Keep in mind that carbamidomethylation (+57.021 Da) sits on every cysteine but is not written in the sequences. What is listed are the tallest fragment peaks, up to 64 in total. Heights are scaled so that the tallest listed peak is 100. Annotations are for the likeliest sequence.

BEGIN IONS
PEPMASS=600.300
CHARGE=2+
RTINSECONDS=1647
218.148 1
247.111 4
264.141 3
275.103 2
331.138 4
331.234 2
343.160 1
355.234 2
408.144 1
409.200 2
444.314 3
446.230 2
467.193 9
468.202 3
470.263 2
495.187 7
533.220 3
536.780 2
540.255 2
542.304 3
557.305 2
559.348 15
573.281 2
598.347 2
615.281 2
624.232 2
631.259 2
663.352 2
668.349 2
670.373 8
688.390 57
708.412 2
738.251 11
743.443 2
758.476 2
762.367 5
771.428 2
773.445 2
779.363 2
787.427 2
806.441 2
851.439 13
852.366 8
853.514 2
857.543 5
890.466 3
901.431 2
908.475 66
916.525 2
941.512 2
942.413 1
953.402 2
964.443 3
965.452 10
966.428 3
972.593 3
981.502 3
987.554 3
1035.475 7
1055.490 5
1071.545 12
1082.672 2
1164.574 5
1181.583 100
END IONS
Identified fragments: 218.148 y2; 331.234 y3; 444.314 y4; 559.348 y5; 688.390 y6; 851.439 y7; 908.475 y8; 1071.545 y9; 670.373 y6-H2O; 890.466 y8-H2O; 446.230 y8-NH3(2+); 275.103 b2-NH3; 331.138 b3-H2O; 495.187 b4-NH3; 624.232 b5-NH3; 964.443 b8-H2O; 1035.475 b9-H2O; 408.144 int. YED
Peptide: QYGYEDLLAK (confident, 99%)
PTMs: none | Chemical formula: C55H82N12O18 | Theoretical neutral mass: 1198.5870 Da | Matched intensity: 47% | Precursor neutral mass: 1198.585 Da | Residues the ladder does not order: A9-K10

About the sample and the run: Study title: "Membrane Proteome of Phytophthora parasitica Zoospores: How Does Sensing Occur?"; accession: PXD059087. Material from Phytophthora nicotianae was analysed. The sample: material: zoospore cell body membrane fraction; time: zoospore stage; medium: V8 liquid medium, then 2% water agar for 7 days, zoospores released in water; extract: membrane-enriched (Mem-PER), SDS-PAGE gel band in-gel tryptic digest. Proteins were subjected to digestion with trypsin. The instrument was timsTOF Pro.